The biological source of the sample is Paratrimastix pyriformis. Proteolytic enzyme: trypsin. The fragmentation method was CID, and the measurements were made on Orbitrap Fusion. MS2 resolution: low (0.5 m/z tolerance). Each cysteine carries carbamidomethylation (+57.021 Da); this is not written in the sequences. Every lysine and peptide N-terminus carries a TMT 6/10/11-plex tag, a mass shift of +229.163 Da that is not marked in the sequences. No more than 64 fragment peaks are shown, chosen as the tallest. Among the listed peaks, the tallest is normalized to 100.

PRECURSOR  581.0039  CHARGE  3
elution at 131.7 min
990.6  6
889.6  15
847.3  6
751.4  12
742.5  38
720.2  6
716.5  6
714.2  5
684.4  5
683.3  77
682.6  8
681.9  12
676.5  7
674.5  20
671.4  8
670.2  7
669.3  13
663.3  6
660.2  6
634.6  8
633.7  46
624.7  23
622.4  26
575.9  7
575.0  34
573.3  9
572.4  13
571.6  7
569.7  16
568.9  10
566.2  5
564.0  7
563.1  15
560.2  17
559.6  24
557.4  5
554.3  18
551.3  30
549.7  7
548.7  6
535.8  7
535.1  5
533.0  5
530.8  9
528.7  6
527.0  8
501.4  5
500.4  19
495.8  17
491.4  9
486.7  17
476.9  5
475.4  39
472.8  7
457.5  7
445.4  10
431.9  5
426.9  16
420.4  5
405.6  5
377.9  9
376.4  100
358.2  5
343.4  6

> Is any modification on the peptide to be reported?
Yes, the peptide bears oxidation on M10.

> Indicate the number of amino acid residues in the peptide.
Peptide length = 12 residues.

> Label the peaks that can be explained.
343.4: b1
376.4: y1
426.9: y5²⁺
445.4: b7²⁺
475.4: y2
491.4: y6-H2O²⁺
495.8: b8²⁺
500.4: y6²⁺
527.0: y7-H2O²⁺
535.8: y7²⁺
560.2: b9²⁺
571.6: y8²⁺
575.0: precursor-H2O³⁺
622.4: y3
633.7: b10²⁺
671.4: b5
674.5: b11-H2O²⁺
683.3: b11²⁺
742.5: b6
751.4: y4
889.6: b7
990.6: b8

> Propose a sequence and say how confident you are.
* IASVAAFTEM(+15.99)VK | 0.99

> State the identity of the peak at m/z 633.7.
The m/z 633.7 peak is b10²⁺, meaning the first 10 residues (IASVAAFTEM), charge 2+.

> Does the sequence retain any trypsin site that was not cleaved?
No.

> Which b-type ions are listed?
b1, b5, b6, b7, b8, b9, b10 and b11.

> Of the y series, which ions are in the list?
y1, y2, y3, y4, y5, y6, y7 and y8.